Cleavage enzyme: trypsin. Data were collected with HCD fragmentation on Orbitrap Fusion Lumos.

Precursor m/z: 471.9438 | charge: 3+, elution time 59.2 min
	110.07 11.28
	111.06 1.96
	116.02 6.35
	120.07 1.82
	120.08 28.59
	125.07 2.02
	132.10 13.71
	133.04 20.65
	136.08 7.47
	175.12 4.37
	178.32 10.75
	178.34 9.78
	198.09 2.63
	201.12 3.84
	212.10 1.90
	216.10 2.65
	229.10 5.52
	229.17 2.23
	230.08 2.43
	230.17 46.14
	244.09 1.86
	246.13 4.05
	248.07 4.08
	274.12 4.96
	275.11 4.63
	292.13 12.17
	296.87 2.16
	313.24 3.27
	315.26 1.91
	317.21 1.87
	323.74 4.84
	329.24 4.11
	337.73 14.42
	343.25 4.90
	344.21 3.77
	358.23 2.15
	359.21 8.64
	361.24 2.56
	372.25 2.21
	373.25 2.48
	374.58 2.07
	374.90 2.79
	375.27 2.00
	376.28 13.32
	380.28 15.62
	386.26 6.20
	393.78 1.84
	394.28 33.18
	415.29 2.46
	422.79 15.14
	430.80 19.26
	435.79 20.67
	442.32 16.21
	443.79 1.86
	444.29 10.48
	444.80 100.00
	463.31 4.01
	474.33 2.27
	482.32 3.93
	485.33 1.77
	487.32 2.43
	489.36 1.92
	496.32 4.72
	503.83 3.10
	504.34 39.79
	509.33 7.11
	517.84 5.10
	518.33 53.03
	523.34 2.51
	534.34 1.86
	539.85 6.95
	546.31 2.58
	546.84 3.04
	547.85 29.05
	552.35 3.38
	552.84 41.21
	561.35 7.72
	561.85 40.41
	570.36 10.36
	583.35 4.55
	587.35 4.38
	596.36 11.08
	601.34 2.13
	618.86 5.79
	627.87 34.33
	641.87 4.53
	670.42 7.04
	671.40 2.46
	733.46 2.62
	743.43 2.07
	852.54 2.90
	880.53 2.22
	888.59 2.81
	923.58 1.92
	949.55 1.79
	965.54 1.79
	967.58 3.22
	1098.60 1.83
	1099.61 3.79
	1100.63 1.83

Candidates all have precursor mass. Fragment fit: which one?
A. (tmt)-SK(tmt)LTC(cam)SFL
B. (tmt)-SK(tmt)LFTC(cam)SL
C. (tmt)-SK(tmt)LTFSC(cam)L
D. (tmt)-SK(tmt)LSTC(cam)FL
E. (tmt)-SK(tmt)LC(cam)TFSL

C fits best.

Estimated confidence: very strong, 99%
Explained peaks:
* 120.08 = imm(F)
* 132.10 = y1
* 133.04 = imm(C(cam))
* 230.17 = cleaved tag
* 248.07 = internal SC(cam)
* 274.12 = y2-H2O
* 292.13 = y2
* 317.21 = b1
* 337.73 = b2++
* 394.28 = b3++
* 435.79 = b4-H2O++
* 444.80 = b4++
* 509.33 = b5-H2O++
* 518.33 = b5++
* 552.84 = b6-H2O++
* 561.85 = b6++
* 641.87 = b7++
* 888.59 = b4